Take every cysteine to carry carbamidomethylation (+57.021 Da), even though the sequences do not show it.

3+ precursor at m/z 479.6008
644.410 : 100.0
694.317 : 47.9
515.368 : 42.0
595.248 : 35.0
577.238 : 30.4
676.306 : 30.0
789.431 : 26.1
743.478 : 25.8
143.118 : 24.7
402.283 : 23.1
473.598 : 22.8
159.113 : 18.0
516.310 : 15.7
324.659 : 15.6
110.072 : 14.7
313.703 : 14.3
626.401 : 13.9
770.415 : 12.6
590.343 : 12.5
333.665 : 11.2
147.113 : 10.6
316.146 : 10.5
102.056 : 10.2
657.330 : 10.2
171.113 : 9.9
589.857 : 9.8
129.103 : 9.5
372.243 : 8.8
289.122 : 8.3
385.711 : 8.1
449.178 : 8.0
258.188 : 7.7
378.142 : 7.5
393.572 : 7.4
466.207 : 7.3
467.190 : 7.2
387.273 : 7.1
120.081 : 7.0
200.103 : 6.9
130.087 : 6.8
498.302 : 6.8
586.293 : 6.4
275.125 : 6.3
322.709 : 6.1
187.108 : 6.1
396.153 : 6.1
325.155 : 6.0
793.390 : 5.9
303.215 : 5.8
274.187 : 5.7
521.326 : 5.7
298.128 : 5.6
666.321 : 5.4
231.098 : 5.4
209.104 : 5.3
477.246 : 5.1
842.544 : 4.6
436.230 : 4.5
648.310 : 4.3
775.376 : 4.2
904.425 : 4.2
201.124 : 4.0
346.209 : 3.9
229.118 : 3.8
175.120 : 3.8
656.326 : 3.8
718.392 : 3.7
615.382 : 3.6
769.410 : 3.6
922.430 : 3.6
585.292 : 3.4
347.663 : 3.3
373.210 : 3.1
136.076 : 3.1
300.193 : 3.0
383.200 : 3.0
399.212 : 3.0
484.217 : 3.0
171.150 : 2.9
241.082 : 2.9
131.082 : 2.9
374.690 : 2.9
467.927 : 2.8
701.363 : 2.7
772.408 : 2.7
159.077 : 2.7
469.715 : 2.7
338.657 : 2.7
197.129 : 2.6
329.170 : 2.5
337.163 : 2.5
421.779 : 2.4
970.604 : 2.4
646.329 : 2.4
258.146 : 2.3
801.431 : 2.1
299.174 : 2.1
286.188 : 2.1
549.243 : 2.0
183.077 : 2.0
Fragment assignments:
147.11  y1 +K
303.22  y2 +R
402.28  y3 +V
515.37  y4 +L
258.19  y4 2+
644.41  y5 +E
322.71  y5 2+
743.48  y6 +V
372.24  y6 2+
842.54  y7 +V
421.78  y7 2+
970.60  y8 +Q
521.33  y9 2+ +A
589.86  y10 2+ +H
393.57  y10 3+
396.15  b3 +EEH
467.19  b4 +A
595.25  b5 +Q
298.13  b5 2+
694.32  b6 +V
347.66  b6 2+
793.39  b7 +V
922.43  b8 +E
129.10  y1-H2O
130.09  y1-NH3
286.19  y2-NH3
626.40  y5-H2O
313.70  y5-H2O 2+
241.08  b2-H2O
378.14  b3-H2O
449.18  b4-H2O
577.24  b5-H2O
289.12  b5-H2O 2+
676.31  b6-H2O
338.66  b6-H2O 2+
775.38  b7-H2O
904.43  b8-H2O
102.06  a1
231.10  a2
666.32  a6
473.60  precursor-H2O 3+
200.10  internal-AQ
201.12  internal-VE-CO
209.10  internal-HA
229.12  internal-VE
299.17  internal-AQV
337.16  internal-HAQ
436.23  internal-HAQV
466.21  internal-EHAQ
498.30  internal-ELVR
110.07  imm H
Peptide call: EEHAQVVELVRK (prob. 0.99)
PTMs: none
Formula: C62H105N19O20
Theoretical neutral mass: 1435.7783 Da
Error: +1.6 ppm
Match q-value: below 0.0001
Protein's organism: Mus musculus
Neutral mass: 1435.781 Da
Stretches of unproven order: none

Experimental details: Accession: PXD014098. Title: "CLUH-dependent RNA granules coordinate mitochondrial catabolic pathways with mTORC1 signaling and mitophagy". Biological source: Mus musculus. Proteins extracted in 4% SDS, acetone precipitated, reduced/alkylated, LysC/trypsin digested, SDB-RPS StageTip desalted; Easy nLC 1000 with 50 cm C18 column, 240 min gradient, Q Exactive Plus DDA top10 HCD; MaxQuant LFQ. Sample details: material: primary hepatocytes; genotype: liver-specific Cluh knockout. The proteins had been digested by trypsin. Ion dissociation was performed by HCD.